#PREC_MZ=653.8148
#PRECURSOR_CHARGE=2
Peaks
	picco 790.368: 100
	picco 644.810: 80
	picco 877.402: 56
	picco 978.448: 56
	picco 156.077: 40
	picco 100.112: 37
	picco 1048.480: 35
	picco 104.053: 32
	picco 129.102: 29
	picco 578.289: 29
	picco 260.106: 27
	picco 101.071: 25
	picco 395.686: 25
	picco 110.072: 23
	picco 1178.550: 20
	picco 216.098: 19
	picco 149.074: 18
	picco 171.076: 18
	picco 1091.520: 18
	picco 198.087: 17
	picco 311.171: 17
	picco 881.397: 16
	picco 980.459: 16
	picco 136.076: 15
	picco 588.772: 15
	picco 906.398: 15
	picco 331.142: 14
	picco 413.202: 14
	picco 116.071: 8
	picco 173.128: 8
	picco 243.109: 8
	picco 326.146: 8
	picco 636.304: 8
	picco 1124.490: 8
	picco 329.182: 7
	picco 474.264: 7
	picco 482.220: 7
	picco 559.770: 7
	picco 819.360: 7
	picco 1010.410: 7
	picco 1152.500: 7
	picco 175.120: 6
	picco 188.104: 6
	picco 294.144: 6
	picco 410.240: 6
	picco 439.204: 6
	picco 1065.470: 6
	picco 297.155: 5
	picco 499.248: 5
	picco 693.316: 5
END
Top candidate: QSLTSPDSQSTR (confidence 99%)
PTMs: none | Calculated mass: 1305.6161 Da | Intensity explained: 49% | Order not shown by the fragments: Q1-S2, S8-T11
Marked peaks:
y1+: 175.12
y5+: 578.29
y6+: 693.32
y7+: 790.37
y7++: 395.69
y8+: 877.40
y8++: 439.20
y9+: 978.45
b2+: 216.10
b3+: 329.18
b2-H2O+: 198.09
b3-H2O+: 311.17
b4-NH3+: 413.20
b5-H2O+: 499.25
a1+: 101.07
a2+: 188.10
precursor-H2O++: 644.81

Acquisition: The specimen is from Mus musculus. Recorded for this sample: material: brain. For digestion, trypsin was used. The instrument used was Q Exactive.